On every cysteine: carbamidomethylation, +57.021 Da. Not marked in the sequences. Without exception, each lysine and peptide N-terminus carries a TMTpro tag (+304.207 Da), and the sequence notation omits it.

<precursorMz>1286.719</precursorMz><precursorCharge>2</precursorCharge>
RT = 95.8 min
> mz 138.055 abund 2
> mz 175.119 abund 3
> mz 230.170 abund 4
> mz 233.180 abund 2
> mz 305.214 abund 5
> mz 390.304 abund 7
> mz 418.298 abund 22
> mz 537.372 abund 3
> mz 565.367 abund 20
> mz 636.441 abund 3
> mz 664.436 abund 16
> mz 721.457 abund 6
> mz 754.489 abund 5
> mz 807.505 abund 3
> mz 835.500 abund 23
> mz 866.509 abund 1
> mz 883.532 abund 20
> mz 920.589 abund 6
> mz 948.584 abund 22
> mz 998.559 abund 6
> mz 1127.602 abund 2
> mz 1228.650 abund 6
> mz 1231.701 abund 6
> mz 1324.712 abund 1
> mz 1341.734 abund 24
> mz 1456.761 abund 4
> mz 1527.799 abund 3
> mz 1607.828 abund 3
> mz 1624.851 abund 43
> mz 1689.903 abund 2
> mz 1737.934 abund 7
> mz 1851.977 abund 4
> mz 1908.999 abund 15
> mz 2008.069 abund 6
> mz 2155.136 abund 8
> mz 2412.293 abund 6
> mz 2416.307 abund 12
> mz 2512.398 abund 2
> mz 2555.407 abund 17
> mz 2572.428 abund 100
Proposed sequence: LFVGNLPADITEDEFKR, 0.99
Mods: only the fixed ones
Formula: C105[13C]14H188N24[15N]4O34
Monoisotopic mass: 2571.4194 Da
Cleavages seen: 15 of 16
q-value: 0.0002
Source protein: Splicing factor proline and glutamine rich (Sfpq, A0ABZ3NND6)
Species: Rattus norvegicus
Observed mass: 2571.423 Da
Fragment annotation: y1 = 175.119 | intact tag = 305.214 | a1 = 390.304 | b1 = 418.298 | a2 = 537.372 | b2 = 565.367 | a3 = 636.441 | b3 = 664.436 | b4 = 721.457 | y3 = 754.489 | a5 = 807.505 | b5 = 835.500 | y4-NH3 = 866.509 | y4 = 883.532 | a6 = 920.589 | b6 = 948.584 | y5 = 998.559 | y6 = 1127.602 | y7 = 1228.650 | b9 = 1231.701 | y8-NH3 = 1324.712 | y8 = 1341.734 | y9 = 1456.761 | y10 = 1527.799 | y11-NH3 = 1607.828 | y11 = 1624.851 | b13 = 1689.903 | y12 = 1737.934 | y13 = 1851.977 | y14 = 1908.999 | y15 = 2008.069 | y16 = 2155.136 | precursor = 2572.428

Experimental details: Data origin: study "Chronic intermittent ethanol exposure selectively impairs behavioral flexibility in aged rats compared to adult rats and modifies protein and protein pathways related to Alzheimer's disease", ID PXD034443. The sample derives from Rattus norvegicus. Conditions of this sample: material: hippocampus; time: young adult (8 weeks old at start); tmt mix: ethanol gavage and water gavage rats; fraction: 7. The protein sample was treated with trypsin for digestion. The instrument used was Q Exactive HF.